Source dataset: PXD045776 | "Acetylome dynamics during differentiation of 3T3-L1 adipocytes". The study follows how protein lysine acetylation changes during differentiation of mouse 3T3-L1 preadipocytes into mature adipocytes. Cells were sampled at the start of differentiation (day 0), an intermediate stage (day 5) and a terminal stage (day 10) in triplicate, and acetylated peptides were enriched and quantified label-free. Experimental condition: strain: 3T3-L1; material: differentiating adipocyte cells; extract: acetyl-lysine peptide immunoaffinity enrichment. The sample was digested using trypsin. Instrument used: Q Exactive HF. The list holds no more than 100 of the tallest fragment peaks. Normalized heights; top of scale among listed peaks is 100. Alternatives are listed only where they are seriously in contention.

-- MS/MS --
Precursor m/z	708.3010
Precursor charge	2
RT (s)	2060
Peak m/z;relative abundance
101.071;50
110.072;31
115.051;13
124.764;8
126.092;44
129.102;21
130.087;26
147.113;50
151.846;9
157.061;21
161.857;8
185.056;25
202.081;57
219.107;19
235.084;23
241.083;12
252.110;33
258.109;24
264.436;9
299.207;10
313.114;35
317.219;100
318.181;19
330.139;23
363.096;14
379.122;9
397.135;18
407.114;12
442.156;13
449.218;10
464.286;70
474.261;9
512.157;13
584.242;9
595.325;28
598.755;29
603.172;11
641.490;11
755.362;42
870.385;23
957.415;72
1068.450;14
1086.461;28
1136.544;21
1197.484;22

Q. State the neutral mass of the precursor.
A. By the relation M = (m/z − 1.00728) × 2, M is 1414.587 Da.

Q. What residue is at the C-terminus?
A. It is lysine (K).

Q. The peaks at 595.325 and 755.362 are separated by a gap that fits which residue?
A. The observed gap, 160.037, agrees with the residue mass of cysteine (C) with carbamidomethylation, 160.031.

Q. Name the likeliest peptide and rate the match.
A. SNQESDC[Carbamidomethyl]MFK[Acetyl]K, probability 99%

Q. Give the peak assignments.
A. 147.113: y1, 317.219: y2, 464.286: y3, 595.325: y4, 755.362: y5, 870.385: y6, 957.415: y7, 1086.461: y8, 202.081: b2, 330.139: b3, 129.102: y1-H2O, 130.087: y1-NH3, 299.207: y2-H2O, 1068.450: y8-H2O, 1197.484: y9-NH3, 598.755: y9-H2O++, 185.056: b2-NH3, 313.114: b3-NH3, 442.156: b4-NH3, 258.109: QE internal, 318.181: FK[Acetyl] internal, 363.096: SDC[Carbamidomethyl] internal, 449.218: MFK[Acetyl] internal, 101.071: immonium Q, 126.092: immonium K(ac)-NH3

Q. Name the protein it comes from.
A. Glycerol-3-phosphate phosphatase (Pgp, Q8CHP8), residues 291 to 301.

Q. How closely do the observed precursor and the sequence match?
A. The theoretical m/z is 708.3001, which gives an error of +1.2 ppm.

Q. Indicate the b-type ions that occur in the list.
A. b2 and b3.

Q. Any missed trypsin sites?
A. There are none.